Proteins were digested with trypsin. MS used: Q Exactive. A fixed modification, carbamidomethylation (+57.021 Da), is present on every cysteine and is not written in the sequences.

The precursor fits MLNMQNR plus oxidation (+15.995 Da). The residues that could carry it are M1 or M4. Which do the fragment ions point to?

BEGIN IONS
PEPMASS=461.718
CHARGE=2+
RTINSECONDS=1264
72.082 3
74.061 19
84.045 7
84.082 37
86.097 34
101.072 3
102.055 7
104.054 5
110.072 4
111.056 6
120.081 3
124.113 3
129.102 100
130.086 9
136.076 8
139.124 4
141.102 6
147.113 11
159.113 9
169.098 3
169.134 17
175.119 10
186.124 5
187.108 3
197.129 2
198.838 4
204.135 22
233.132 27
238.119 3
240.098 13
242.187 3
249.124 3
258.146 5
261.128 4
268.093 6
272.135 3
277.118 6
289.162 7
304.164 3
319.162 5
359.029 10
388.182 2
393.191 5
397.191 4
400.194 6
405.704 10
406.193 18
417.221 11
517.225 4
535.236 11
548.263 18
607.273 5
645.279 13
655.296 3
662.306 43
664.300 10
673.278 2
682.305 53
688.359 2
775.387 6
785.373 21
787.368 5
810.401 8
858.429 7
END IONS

M1 bears the modification, and the peptide is M[+15.9949]LNMQNR. Placement on M1 fits y4 at 548.263, y5 at 662.306 and y6 at 775.387; placement on M4 does not.

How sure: very strong
Fragment assignments: 84.045 [immonium Q-NH3]; 86.097 [immonium L/I]; 101.072 [immonium Q]; 104.054 [immonium M]; 175.119 [y1]; 197.129 [b2-CH4SO]; 233.132 [a2]; 261.128 [b2]; 272.135 [y2-NH3]; 289.162 [y2]; 400.194 [y3-NH3]; 417.221 [y3]; 548.263 [y4]; 645.279 [y5-NH3]; 662.306 [y5]; 775.387 [y6]
Likely interfering peptide: IKFESDGK/2 at m/z 462.25, with 147.113 [y1]; 204.135 [y2]; 242.187 [b2]; 319.162 [y3]; 406.193 [y4]; 535.236 [y5]; 682.305 [y6]; 810.401 [y7]